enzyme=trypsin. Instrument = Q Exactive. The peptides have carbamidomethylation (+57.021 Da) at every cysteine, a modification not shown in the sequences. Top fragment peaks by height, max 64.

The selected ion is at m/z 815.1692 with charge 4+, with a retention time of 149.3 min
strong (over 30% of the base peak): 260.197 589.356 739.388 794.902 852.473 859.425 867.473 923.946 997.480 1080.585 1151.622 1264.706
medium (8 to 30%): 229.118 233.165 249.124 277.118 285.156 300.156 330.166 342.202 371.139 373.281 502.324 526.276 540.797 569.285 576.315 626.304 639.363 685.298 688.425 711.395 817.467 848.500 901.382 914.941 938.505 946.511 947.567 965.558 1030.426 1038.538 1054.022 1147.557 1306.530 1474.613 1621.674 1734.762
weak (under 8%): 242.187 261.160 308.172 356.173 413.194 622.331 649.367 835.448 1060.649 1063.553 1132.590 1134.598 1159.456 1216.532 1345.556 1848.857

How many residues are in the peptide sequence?
28 amino acid residues.

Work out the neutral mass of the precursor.
The value is 3256.648 Da, the product of (m/z − 1.00728) and 4.

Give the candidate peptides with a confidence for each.
NVAFHGILLDALFEEGNREWEEVSELLK
Confidence in the match: 99%

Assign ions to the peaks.
229.118  internal LD
233.165  internal LF-CO
242.187  y2-H2O+
249.124  internal FE-CO
260.197  y2+
261.160  internal LF
277.118  internal FE
285.156  b3+
300.156  internal LDA
308.172  internal HGI
330.166  internal SEL
342.202  internal LLD
356.173  internal AFH
373.281  y3+
413.194  internal AFHG
502.324  y4+
540.797  b10++
569.285  b5+
576.315  b11++
589.356  y5+
626.304  b6+
688.425  y6+
711.395  a7+
739.388  b7+
794.902  y13++
817.467  y7+
852.473  b8+
859.425  y14++
914.941  y15-H2O++
923.946  y15++
946.511  y8+
965.558  b9+
997.480  y16++
1054.022  y17++
1080.585  b10+
1132.590  y9+
1134.598  b11-NH3+
1151.622  b11+
1264.706  b12+

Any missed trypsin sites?
Missed sites: 1, after R18.

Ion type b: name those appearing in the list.
b3, b5, b6, b7, b8, b9, b10, b11 and b12.

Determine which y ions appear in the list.
y2, y3, y4, y5, y6, y7, y8, y9, y13, y14, y15, y16 and y17.